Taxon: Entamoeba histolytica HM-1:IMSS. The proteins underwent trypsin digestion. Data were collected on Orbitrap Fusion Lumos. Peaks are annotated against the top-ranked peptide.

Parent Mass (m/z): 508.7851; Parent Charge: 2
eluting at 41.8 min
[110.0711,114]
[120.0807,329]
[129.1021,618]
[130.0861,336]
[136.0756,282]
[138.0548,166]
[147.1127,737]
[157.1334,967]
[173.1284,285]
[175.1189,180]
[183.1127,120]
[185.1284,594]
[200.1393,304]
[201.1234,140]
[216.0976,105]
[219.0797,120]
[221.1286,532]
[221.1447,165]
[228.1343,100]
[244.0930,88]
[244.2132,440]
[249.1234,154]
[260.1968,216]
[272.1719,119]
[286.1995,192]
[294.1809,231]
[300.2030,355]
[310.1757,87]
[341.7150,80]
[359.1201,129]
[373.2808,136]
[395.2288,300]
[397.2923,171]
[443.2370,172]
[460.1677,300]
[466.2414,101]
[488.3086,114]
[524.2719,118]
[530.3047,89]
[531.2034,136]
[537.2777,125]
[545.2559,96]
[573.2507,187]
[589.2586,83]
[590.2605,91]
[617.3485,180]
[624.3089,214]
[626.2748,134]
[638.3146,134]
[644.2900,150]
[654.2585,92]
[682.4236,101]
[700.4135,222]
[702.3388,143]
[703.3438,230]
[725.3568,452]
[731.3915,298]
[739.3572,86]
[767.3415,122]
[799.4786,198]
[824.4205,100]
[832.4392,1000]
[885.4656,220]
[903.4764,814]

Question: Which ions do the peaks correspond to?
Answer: 147.1127 = y1 +K; 260.1968 = y2 +I; 373.2808 = y3 +I; 488.3086 = y4 +D; 617.3485 = y5 +E; 731.3915 = y6 +N; 832.4392 = y7 +T; 903.4764 = y8 +A; 185.1284 = b2 +IA; 644.2900 = b6; 129.1021 = y1-H2O; 130.0861 = y1-NH3; 885.4656 = y8-H2O; 443.2370 = y8-H2O++; 626.2748 = b6-H2O; 739.3572 = b7-H2O; 157.1334 = a2; 359.1201 = int(NED); 460.1677 = int(TNED)

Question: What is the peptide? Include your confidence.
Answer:
  IATNEDIIK - 99%

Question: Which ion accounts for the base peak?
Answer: The ion at m/z 832.4392 is y7, corresponding to the last 7 residues (TNEDIIK), charge 1+.

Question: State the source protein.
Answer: Histidine acid phosphatase family protein (EHI_039860, C4MA90), residues 205 to 213.

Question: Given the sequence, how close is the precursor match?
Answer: By calculation the m/z is 508.7848, which means an error of +0.7 ppm.